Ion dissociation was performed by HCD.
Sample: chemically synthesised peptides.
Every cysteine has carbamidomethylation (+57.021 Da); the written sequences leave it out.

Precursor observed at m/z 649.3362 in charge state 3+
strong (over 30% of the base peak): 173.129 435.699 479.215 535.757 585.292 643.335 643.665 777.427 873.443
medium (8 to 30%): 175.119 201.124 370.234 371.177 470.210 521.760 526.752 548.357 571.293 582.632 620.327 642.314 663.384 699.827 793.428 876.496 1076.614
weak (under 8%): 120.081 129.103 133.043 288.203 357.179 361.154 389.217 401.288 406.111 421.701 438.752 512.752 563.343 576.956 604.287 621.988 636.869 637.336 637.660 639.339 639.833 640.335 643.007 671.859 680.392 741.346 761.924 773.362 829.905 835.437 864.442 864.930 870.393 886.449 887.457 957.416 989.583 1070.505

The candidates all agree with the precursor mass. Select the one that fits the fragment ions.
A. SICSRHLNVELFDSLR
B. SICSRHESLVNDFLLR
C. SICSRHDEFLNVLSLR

Answer: B
Matched b and y ions: 13 for A, 31 for B and 12 for C.

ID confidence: 99%
Ions assigned: F immonium at 120.081; C(cam) immonium at 133.043; a2 at 173.129; y1 at 175.119; b2 at 201.124; y2 at 288.203; b3 at 361.154; b6 2+ at 371.177; y6 2+ at 389.217; y3 at 401.288; b7 2+ at 435.699; y7 2+ at 438.752; b8-H2O 2+ at 470.210; b8 2+ at 479.215; b9-H2O 2+ at 526.752; b9 2+ at 535.757; y4 at 548.357; y14 3+ at 582.632; b10 2+ at 585.292; b5 at 604.287; y15 3+ at 620.327; b11 2+ at 642.314; p-H2O 3+ at 643.335; p-NH3 3+ at 643.665; y5 at 663.384; y11 2+ at 671.859; b12 2+ at 699.827; b6 at 741.346; b13 2+ at 773.362; y6 at 777.427; y13 2+ at 793.428; b14 2+ at 829.905; y14-H2O 2+ at 864.442; y14-NH3 2+ at 864.930; b7 at 870.393; y14 2+ at 873.443; y7 at 876.496; b15 2+ at 886.449; b8 at 957.416; y8 at 989.583; b9 at 1070.505; y9 at 1076.614